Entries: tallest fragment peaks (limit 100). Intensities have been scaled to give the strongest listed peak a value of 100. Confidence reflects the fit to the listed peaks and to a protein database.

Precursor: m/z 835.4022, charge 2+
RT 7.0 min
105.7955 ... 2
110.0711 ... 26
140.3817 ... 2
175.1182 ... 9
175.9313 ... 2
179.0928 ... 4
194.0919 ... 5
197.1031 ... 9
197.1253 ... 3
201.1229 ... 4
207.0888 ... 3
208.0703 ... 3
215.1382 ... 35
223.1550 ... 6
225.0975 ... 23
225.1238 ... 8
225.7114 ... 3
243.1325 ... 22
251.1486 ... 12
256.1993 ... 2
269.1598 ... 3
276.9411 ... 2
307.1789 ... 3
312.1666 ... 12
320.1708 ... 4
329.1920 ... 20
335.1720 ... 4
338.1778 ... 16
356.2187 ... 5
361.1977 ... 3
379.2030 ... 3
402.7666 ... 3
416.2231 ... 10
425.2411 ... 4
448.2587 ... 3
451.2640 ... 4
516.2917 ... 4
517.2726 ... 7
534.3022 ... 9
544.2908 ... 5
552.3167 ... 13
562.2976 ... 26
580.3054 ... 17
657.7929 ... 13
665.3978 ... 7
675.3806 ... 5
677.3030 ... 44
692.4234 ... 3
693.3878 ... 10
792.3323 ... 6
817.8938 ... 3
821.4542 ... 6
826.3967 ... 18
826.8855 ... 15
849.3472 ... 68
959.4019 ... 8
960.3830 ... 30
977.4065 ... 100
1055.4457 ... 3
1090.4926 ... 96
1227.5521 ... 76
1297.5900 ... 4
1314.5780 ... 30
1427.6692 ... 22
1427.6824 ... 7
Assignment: EILSHLQGDC[Carbamidomethyl]TSPGR (confident)
Precursor error: +0.5 ppm
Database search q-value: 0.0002
Observed mass: 1668.790 Da
Stretches of unproven order: E1-I2, P13-G14
Fragment ions:
175.1182: y1+
329.1920: y3+
416.2231: y4+
517.2726: y5+
677.3030: y6+
792.3323: y7+
849.3472: y8+
977.4065: y9+
1090.4926: y10+
1227.5521: y11+
1314.5780: y12+
657.7929: y12++
1427.6692: y13+
243.1325: b2+
356.2187: b3+
580.3054: b5+
693.3878: b6+
821.4542: b7+
312.1666: y3-NH3+
959.4019: y9-H2O+
960.3830: y9-NH3+
225.1238: b2-H2O+
425.2411: b4-H2O+
562.2976: b5-H2O+
675.3806: b6-H2O+
215.1382: a2+
665.3978: a6+
826.3967: parent-H2O++
826.8855: parent-NH3++
197.1031: int SH-CO
201.1229: int LS
207.0888: int SH-H2O
223.1550: int HL-CO
225.0975: int SH
251.1486: int HL
451.2640: int ILSH
110.0711: imm(H)

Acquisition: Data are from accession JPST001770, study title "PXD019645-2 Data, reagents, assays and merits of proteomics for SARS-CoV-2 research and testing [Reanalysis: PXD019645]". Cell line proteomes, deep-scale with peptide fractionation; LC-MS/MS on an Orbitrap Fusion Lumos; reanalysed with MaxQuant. Proteins were digested with trypsin. Which instrument? Orbitrap Fusion Lumos.